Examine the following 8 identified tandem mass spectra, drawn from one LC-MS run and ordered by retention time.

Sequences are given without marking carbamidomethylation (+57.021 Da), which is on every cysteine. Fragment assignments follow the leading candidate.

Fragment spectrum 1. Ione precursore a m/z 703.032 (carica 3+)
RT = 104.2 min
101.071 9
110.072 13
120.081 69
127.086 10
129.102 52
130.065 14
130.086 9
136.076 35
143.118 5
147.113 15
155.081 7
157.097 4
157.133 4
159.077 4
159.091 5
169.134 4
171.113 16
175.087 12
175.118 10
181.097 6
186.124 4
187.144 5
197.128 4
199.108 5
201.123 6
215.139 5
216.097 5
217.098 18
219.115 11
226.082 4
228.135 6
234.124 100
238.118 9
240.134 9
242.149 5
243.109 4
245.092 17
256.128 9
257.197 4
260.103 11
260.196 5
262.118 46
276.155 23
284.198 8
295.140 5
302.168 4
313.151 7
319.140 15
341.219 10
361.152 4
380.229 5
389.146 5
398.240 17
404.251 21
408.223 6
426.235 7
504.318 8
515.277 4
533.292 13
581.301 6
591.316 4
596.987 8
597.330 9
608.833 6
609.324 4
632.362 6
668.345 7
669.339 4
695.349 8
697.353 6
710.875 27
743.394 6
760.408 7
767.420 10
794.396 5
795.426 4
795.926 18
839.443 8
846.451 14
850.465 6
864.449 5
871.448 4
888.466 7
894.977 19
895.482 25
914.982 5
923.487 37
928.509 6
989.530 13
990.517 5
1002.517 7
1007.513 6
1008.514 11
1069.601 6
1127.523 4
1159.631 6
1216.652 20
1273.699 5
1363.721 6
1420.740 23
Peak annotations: [(101.071, "imm(Q)"), (120.081, "imm(F)"), (127.086, "int. GP-CO"), (143.118, "int. GI-CO"), (155.081, "int. GP"), (159.077, "int. TG"), (171.113, "int. GI"), (181.097, "int. PT-H2O"), (187.144, "int. LT-CO"), (197.128, "int. LT-H2O"), (199.108, "int. PT"), (215.139, "int. LT"), (228.135, "int. QV"), (234.124, "a2"), (238.118, "int. GPT-H2O"), (245.092, "b2-NH3"), (256.128, "int. GPT"), (257.197, "int. KK"), (262.118, "b2"), (276.155, "y2"), (313.151, "int. GPTG"), (319.140, "b3"), (404.251, "y3"), (426.235, "int. PTGIG"), (515.277, "y4-H2O"), (533.292, "y4"), (596.987, "y17+++"), (608.833, "y11++"), (632.362, "y5"), (669.339, "b7-H2O"), (697.353, "precursor-NH3+++"), (710.875, "y13++"), (743.394, "y6-NH3"), (767.420, "y14++"), (795.926, "y15++"), (846.451, "y16++"), (871.448, "y7-NH3"), (894.977, "y17++"), (895.482, "y17++ isotope"), (914.982, "y18-NH3++"), (923.487, "y18++"), (989.530, "y8"), (1159.631, "y10"), (1216.652, "y11"), (1363.721, "y12"), (1420.740, "y13")]
Leading candidate: NFGPTGIGFGGLTQQVEKKE, 0.99

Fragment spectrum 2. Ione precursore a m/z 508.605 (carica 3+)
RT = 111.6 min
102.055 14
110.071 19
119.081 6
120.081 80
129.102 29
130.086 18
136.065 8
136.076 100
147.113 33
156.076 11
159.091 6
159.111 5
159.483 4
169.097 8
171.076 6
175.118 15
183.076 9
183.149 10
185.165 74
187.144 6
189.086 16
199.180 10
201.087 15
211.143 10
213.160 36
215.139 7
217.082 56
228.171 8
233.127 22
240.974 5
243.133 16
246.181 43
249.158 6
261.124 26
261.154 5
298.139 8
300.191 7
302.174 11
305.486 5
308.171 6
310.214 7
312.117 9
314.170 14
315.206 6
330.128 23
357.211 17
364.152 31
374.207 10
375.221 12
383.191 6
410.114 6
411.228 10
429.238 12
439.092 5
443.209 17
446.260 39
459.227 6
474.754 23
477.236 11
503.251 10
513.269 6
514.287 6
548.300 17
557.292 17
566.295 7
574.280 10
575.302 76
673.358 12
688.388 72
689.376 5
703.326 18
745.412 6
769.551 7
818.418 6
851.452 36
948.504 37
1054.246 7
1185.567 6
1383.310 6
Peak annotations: [(102.055, "imm(E)"), (120.081, "imm(F)"), (129.102, "y1-H2O"), (130.086, "y1-NH3"), (136.076, "imm(Y)"), (147.113, "y1"), (183.076, "int. EA-H2O"), (185.165, "a2"), (189.086, "int. SE-CO"), (201.087, "int. EA"), (213.160, "b2"), (215.139, "int. IE-CO"), (217.082, "int. SE"), (228.171, "y2-H2O"), (233.127, "int. PY-CO"), (243.133, "int. IE"), (246.181, "y2"), (261.124, "int. PY"), (300.191, "b3"), (312.117, "int. EAE-H2O"), (314.170, "int. IEA"), (330.128, "int. EAE"), (357.211, "y3-H2O"), (364.152, "int. SEF"), (374.207, "int. PYI"), (375.221, "y3"), (411.228, "b4-H2O"), (429.238, "b4"), (446.260, "y4"), (474.754, "y8++"), (477.236, "int. YIEA"), (503.251, "int. PYIE"), (548.300, "y9++"), (557.292, "y5-H2O"), (575.302, "y5"), (673.358, "b6"), (688.388, "y6"), (703.326, "int. PYIEAE"), (818.418, "b7-H2O"), (851.452, "y7"), (948.504, "y8")]
Leading candidate: LVSEFPYIEAEVK, 0.99

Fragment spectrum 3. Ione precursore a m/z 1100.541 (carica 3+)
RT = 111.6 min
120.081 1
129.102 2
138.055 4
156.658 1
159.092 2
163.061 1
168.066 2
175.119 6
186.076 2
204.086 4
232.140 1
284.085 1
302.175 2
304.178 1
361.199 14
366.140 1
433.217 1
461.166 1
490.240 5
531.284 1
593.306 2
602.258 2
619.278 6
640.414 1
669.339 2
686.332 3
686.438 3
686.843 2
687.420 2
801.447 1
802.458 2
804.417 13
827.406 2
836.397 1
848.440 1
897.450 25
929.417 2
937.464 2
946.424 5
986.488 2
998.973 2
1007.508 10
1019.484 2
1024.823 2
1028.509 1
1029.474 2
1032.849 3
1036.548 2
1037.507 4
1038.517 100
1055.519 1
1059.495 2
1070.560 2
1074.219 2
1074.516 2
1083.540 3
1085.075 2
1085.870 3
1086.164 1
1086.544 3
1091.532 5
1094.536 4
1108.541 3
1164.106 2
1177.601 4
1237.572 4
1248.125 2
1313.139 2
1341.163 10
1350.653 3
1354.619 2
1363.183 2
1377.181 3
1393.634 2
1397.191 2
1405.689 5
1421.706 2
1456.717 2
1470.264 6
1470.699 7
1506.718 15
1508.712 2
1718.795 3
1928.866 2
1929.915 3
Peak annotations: [(120.081, "imm(F)"), (159.092, "imm(W)"), (175.119, "y1"), (361.199, "y2"), (433.217, "int. FRE"), (490.240, "b4"), (602.258, "b5-NH3"), (619.278, "b5"), (686.332, "b12++"), (897.450, "b16++"), (946.424, "y7"), (1029.474, "b9"), (1038.517, "y27+++"), (1059.495, "y8"), (1086.544, "y19++"), (1094.536, "precursor-H2O+++"), (1177.601, "b22++"), (1341.163, "b25++"), (1393.634, "y12"), (1397.191, "b26-NH3++"), (1405.689, "b26++"), (1506.718, "y13"), (1718.795, "y15")]
Leading candidate: ADFREPNAQVSRPIPDIGGGYIPTEEEWR, 0.99

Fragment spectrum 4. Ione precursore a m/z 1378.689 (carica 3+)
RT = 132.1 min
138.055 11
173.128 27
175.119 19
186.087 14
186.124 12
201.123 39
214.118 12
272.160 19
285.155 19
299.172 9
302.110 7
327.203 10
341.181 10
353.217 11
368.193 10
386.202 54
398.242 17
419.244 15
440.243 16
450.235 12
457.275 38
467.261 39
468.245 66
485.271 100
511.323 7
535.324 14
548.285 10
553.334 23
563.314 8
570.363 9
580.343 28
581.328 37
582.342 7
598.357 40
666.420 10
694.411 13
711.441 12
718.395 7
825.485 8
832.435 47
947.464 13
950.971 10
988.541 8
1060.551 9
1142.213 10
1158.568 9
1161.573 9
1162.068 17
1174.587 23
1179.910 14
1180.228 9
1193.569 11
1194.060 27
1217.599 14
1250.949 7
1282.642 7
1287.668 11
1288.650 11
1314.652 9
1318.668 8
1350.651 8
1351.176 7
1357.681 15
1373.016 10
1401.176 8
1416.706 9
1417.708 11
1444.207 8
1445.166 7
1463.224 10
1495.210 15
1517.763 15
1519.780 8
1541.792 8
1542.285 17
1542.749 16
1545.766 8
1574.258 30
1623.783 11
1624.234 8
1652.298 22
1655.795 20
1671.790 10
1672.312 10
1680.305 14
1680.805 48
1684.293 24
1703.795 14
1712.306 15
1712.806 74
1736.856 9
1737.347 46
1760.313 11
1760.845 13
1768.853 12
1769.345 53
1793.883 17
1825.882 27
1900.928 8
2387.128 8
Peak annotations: [(173.128, "a2"), (175.119, "y1"), (186.087, "int. AN"), (186.124, "int. GK"), (201.123, "b2"), (214.118, "int. NV"), (272.160, "b3"), (285.155, "int. ANV"), (299.172, "int. LAN"), (327.203, "int. NVI"), (368.193, "b4-H2O"), (386.202, "b4"), (398.242, "int. LANV"), (419.244, "y3"), (457.275, "a5"), (467.261, "b5-H2O"), (468.245, "b5-NH3"), (485.271, "b5"), (548.285, "y4"), (570.363, "a6"), (580.343, "b6-H2O"), (581.328, "b6-NH3"), (598.357, "b6"), (694.411, "b7-NH3"), (711.441, "b7"), (718.395, "y6"), (825.485, "b9"), (832.435, "y7"), (947.464, "y8"), (988.541, "b10"), (1060.551, "y9"), (1161.573, "b24++"), (1162.068, "b24++ isotope"), (1174.587, "y10"), (1193.569, "y21++"), (1282.642, "y24-CH4SO++"), (1287.668, "y11"), (1314.652, "y24++"), (1350.651, "b28-H2O++"), (1351.176, "b28-NH3++"), (1373.016, "precursor-NH3+++"), (1416.706, "y12"), (1417.708, "y12 isotope"), (1444.207, "y27++"), (1517.763, "y13"), (1545.766, "b17-H2O"), (1680.305, "y33-CH4SO++"), (1680.805, "y33-CH4SO++ isotope"), (1703.795, "y33-NH3++"), (1712.306, "y33++"), (1736.856, "y34-CH4SO++"), (1760.313, "y34-NH3++"), (1768.853, "y34++"), (1793.883, "b36++")]
Leading candidate: SLANVILGGYGTTSTAGGKPM[+15.9949]EISGTHTEINLDNAVEMIR, 0.99

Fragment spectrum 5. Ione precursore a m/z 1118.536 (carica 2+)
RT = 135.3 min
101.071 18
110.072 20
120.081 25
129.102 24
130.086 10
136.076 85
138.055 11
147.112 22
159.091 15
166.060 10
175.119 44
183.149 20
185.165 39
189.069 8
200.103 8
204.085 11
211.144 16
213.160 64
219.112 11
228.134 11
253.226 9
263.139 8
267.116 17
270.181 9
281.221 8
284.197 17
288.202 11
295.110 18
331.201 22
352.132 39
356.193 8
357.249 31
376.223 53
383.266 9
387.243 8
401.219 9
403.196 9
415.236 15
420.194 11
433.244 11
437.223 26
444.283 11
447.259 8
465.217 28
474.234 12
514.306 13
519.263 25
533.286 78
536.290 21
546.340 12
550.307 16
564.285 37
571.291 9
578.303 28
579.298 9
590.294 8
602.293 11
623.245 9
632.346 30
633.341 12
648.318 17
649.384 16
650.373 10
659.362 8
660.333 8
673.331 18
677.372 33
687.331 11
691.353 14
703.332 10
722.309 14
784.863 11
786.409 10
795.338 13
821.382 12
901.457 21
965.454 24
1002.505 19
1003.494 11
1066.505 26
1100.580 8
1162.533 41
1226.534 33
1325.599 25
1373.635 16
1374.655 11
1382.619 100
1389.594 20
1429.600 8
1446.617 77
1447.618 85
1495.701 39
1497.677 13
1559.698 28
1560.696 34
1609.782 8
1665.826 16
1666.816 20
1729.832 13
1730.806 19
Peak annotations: [(136.076, "imm(Y)"), (175.119, "y1"), (185.165, "a2"), (213.160, "b2"), (284.197, "int. GLL"), (288.202, "y2"), (352.132, "int. YMG"), (376.223, "b3"), (415.236, "int. MGLL"), (447.259, "int. LLGY"), (465.217, "int. YMGL"), (533.286, "y4"), (536.290, "a5"), (564.285, "b5"), (648.318, "y5"), (659.362, "b6-H2O"), (677.372, "b6"), (901.457, "y8-CH4SO"), (965.454, "y8"), (1002.505, "y9-CH4SO"), (1066.505, "y9"), (1162.533, "y10-CH4SO"), (1226.534, "y10"), (1325.599, "y11-CH4SO"), (1382.619, "y12-CH4SO"), (1389.594, "y11"), (1429.600, "y12-NH3"), (1446.617, "y12"), (1447.618, "y12 isotope"), (1495.701, "y13-CH4SO"), (1559.698, "y13"), (1560.696, "y13 isotope")]
Leading candidate: LVYMGLLGYCTGLM[+15.9949]DNMLR, 0.99

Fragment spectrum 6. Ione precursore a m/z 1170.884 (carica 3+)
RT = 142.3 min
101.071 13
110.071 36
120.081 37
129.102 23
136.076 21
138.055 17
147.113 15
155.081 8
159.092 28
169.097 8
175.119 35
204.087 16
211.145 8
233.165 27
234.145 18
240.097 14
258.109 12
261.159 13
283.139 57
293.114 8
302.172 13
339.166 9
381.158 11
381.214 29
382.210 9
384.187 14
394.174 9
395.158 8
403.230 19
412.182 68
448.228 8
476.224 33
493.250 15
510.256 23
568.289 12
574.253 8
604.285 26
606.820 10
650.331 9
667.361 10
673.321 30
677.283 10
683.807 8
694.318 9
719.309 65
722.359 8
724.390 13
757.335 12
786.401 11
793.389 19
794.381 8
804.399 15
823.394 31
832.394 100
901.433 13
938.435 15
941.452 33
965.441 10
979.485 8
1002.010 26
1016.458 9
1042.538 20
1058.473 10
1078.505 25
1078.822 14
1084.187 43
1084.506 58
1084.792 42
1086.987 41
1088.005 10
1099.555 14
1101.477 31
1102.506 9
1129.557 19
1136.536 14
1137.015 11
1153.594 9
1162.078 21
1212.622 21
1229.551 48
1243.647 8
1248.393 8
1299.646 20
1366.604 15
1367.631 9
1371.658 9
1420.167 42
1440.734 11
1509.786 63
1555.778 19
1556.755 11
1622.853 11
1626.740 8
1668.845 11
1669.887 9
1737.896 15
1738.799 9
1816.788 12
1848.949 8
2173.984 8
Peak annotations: [(101.071, "imm(Q)"), (110.071, "imm(H)"), (120.081, "imm(F)"), (136.076, "imm(Y)"), (159.092, "imm(W)"), (175.119, "y1"), (233.165, "a2"), (261.159, "b2"), (283.139, "int. PGQ"), (302.172, "int. ITS"), (382.210, "int. PANV"), (403.230, "y3"), (412.182, "int. PGQE"), (568.289, "int. PANVW"), (667.361, "int. PANVWV"), (683.807, "y11++"), (722.359, "y6"), (757.335, "y12++"), (823.394, "y7"), (938.435, "y8"), (965.441, "y16++"), (1058.473, "y17++"), (1086.987, "y18++"), (1101.477, "y9"), (1136.536, "y19++"), (1229.551, "y10"), (1366.604, "y11"), (1371.658, "y23++"), (1420.167, "y24++"), (1816.788, "y15")]
Leading candidate: IFPGQEPANVWVGWITSDFHQYDTGFDLDR, 0.99

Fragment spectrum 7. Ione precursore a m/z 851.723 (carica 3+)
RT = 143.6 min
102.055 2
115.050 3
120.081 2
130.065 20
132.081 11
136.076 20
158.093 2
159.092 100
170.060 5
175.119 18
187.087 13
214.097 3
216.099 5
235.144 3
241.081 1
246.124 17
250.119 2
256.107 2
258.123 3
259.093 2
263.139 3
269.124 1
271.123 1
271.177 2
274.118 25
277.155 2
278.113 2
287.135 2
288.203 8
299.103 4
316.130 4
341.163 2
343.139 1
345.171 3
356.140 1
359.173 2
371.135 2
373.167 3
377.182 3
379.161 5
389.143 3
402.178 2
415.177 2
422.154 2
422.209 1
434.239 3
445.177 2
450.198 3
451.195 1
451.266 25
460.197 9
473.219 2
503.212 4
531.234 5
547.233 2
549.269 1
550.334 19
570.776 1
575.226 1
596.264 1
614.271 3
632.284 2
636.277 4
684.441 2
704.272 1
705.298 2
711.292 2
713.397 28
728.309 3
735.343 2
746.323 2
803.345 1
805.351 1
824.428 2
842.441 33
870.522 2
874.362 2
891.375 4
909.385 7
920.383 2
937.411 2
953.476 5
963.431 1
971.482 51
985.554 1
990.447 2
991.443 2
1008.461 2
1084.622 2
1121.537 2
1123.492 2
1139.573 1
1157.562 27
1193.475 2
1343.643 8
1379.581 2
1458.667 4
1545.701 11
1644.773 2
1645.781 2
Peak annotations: [(102.055, "imm(E)"), (136.076, "imm(Y)"), (158.093, "y1-NH3"), (159.092, "imm(W)"), (175.119, "y1"), (216.099, "int. TN"), (235.144, "int. YV-CO"), (241.081, "int. EE-H2O"), (246.124, "a2"), (250.119, "int. NY-CO"), (256.107, "b2-H2O"), (258.123, "int. WA"), (259.093, "int. EE"), (263.139, "int. YV"), (269.124, "int. ATN-H2O"), (271.177, "y2-NH3"), (274.118, "b2"), (277.155, "int. YL"), (278.113, "int. NY"), (287.135, "int. ATN"), (288.203, "y2"), (316.130, "int. WE"), (341.163, "int. WAT-H2O"), (345.171, "int. WW-CO"), (359.173, "int. WAT"), (371.135, "int. SDW-H2O"), (373.167, "int. WW"), (377.182, "int. NYV"), (379.161, "int. TNY"), (389.143, "int. SDW"), (422.154, "int. EEY"), (434.239, "y3-NH3"), (450.198, "int. ATNY"), (451.266, "y3"), (460.197, "b3"), (531.234, "b4"), (550.334, "y4"), (570.776, "y8-NH3++"), (575.226, "int. SDWW"), (614.271, "b5-H2O"), (632.284, "b5"), (713.397, "y5"), (728.309, "b6-H2O"), (746.323, "b6"), (824.428, "y6-H2O"), (842.441, "y6"), (891.375, "b7-H2O"), (909.385, "b7"), (953.476, "y7-H2O"), (971.482, "y7"), (990.447, "b8-H2O"), (1008.461, "b8"), (1157.562, "y8"), (1343.643, "y9"), (1379.581, "b11-NH3"), (1458.667, "y10"), (1545.701, "y11"), (1644.773, "y12"), (1645.781, "y12 isotope")]
Leading candidate: SWWATNYVSDWWEEYVYLR, 0.99

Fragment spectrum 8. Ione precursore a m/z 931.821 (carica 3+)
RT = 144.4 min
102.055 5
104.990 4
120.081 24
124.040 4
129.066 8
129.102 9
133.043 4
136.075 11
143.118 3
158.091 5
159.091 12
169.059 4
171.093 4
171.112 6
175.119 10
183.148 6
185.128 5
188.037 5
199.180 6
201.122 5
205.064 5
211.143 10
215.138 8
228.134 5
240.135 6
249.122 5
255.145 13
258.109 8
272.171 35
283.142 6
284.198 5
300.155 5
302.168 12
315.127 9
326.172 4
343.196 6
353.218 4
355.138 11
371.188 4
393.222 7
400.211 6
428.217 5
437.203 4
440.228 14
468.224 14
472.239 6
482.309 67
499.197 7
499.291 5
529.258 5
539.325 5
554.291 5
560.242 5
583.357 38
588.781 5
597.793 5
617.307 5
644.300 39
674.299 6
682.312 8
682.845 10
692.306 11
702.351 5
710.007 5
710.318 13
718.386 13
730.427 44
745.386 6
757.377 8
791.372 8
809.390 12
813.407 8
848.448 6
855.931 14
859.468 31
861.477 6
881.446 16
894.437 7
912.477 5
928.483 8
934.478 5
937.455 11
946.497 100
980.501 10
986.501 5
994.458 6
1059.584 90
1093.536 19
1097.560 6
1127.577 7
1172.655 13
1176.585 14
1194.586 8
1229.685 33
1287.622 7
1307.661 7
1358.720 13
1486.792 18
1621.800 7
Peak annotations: [(102.055, "imm(E)"), (120.081, "imm(F)"), (129.066, "int. GA"), (143.118, "int. LG-CO"), (158.091, "y1-NH3"), (171.112, "int. LG"), (175.119, "y1"), (183.148, "int. PL-CO"), (201.122, "int. VT"), (205.064, "b2"), (211.143, "int. PL"), (215.138, "int. TL"), (228.134, "int. VQ"), (249.122, "int. TF"), (255.145, "y2-NH3"), (258.109, "int. GAE"), (272.171, "y2"), (284.198, "int. GII"), (300.155, "int. EGI"), (343.196, "int. TLGA"), (482.309, "y4"), (583.357, "y5"), (692.306, "b7-H2O"), (710.318, "b7"), (730.427, "y6"), (745.386, "b8-CH4SO"), (791.372, "b8-H2O"), (809.390, "b8"), (859.468, "y7"), (928.483, "y8-H2O"), (937.455, "b9"), (946.497, "y8"), (994.458, "b10"), (1059.584, "y9"), (1093.536, "b11"), (1172.655, "y10"), (1176.585, "b12-H2O"), (1194.586, "b12"), (1229.685, "y11"), (1307.661, "b13"), (1358.720, "y12"), (1486.792, "y14"), (1621.800, "b17")]
Leading candidate: GM[+15.9949]GSTFIVQGVTLGAEGIISEFTPLPR, 0.99

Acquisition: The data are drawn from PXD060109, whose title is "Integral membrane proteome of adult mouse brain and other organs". Sample organism: Mus musculus. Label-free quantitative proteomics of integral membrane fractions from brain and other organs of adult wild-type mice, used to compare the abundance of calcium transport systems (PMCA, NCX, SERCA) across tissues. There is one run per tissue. Sample details: genotype: wild type; material: heart; extract: integral membrane fraction (carbonate-extracted); time: adult. Digest: trypsin.